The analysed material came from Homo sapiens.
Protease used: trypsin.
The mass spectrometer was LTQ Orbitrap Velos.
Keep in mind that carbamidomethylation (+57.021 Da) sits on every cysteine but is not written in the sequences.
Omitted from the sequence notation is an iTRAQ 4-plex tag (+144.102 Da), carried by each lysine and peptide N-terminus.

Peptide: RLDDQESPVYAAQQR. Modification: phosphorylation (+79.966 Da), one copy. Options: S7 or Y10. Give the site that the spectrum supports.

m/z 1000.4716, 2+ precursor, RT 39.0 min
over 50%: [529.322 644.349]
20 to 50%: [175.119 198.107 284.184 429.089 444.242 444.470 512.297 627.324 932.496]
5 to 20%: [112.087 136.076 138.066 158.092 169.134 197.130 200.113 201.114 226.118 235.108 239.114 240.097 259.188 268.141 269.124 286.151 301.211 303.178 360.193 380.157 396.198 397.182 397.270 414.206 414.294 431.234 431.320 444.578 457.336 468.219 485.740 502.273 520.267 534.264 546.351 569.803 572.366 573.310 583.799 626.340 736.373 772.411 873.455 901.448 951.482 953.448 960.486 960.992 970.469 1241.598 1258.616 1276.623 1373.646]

So it is S7: RLDDQES[Phospho]PVYAAQQR. Checked against y6 at 736.373 and y8 at 932.496: S7 fits, no fit for Y10.

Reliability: 99%
Peaks accounted for:
y1: 175.119
y2: 303.178
y3: 431.234
y4: 502.273
y5: 573.310
y6: 736.373
y8: 932.496
b1: 301.211
b2: 414.294
b3: 529.322
b4: 644.349
b5: 772.411
b6: 901.448
y1-NH3: 158.092
y2-NH3: 286.151
y3-NH3: 414.206
y11-H3PO4: 1258.616
y12-H3PO4: 1373.646
b2-NH3: 397.270
b3-NH3: 512.297
b4-H2O: 626.340
b4-NH3: 627.324
b7-H3PO4: 970.469
b7-H3PO4^2: 485.740
b8-H3PO4^2: 534.264
b9-H3PO4^2: 583.799
a6: 873.455
p-H3PO4^2: 951.482
internal-PV-CO: 169.134
internal-PV: 197.130
internal-YA: 235.108
internal-PVY: 360.193
immonium R-NH3: 112.087
immonium Y: 136.076